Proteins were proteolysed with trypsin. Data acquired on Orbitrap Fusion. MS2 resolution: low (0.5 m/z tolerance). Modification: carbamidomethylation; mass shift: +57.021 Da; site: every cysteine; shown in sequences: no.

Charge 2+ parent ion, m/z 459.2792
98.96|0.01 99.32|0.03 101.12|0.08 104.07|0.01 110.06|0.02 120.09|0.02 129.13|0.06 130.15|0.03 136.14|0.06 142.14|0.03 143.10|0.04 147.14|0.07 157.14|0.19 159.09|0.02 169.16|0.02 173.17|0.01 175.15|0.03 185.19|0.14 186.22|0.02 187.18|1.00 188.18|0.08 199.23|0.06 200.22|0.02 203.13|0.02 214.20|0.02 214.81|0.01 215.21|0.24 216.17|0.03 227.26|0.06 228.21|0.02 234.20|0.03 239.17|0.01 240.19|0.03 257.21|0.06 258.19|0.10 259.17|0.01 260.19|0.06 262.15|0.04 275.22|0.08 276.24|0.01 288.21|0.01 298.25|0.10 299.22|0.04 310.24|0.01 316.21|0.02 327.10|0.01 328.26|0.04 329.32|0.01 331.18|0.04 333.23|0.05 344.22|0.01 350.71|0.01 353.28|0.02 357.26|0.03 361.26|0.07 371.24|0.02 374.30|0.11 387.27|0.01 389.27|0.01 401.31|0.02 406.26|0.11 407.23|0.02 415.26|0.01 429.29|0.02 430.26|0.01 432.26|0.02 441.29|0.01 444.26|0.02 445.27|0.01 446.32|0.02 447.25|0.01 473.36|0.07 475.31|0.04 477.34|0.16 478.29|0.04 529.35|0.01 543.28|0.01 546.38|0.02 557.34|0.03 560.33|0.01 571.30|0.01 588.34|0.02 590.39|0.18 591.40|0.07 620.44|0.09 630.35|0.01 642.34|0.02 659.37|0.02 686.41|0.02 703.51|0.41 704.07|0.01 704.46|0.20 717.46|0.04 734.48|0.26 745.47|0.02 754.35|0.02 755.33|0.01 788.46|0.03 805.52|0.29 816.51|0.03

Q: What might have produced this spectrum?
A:
1) TILLAMQK (confidence 0.99)

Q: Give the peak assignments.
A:
| m/z | ion |
|---|---|
| 147.14 | y(1) |
| 275.22 | y(2) |
| 406.26 | y(3) |
| 477.34 | y(4) |
| 590.39 | y(5) |
| 703.51 | y(6) |
| 816.51 | y(7) |
| 215.21 | b(2) |
| 328.26 | b(3) |
| 129.13 | y(1)-H2O |
| 257.21 | y(2)-H2O |
| 258.19 | y(2)-NH3 |
| 187.18 | a(2) |
| 407.23 | y(3) isotope |
| 478.29 | y(4) isotope |
| 591.40 | y(5) isotope |